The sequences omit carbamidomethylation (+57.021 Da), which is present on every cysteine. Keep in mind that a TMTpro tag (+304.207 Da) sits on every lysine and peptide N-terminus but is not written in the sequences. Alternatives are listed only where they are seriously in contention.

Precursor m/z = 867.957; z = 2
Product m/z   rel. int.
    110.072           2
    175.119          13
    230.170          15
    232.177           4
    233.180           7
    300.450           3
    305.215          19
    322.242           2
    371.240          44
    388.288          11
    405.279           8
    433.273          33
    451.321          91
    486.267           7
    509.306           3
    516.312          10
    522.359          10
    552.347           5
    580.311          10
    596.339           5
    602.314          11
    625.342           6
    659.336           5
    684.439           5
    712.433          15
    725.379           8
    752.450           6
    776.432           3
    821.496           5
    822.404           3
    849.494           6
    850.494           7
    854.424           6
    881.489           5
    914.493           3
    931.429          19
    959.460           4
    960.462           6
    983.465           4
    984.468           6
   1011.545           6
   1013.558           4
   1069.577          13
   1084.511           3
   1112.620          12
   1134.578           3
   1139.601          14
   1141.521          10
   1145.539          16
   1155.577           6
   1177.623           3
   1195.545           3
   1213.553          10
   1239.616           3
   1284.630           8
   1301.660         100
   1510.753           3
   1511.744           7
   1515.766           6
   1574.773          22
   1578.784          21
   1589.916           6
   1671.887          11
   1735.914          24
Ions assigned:
ion	m/z
y1+	451.321
y2+	522.359
y4+	752.450
y5+	881.489
b1+	433.273
b2+	596.339
b3+	725.379
b4+	854.424
b5+	983.465
b6+	1084.511
b7+	1213.553
y8-H2O+	1284.630
b7-H2O+	1195.545
a1+	405.279
cleaved tag	305.215
Call: QYEEETEAK (firm)
Modifications: only the fixed ones
Calculated mass: 1733.8969 Da
Explained intensity: 29%
Bond coverage: 8 of 8
Precursor neutral mass: 1733.899 Da
Residues whose order the peaks leave open: none

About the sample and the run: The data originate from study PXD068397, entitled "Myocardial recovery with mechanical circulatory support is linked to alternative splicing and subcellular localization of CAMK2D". The specimen is from Homo sapiens. Digested with trypsin. MS used: Q Exactive HF-X. Multiply charged fragments may be listed at their singly charged m/z, since the data were charge-deconvoluted.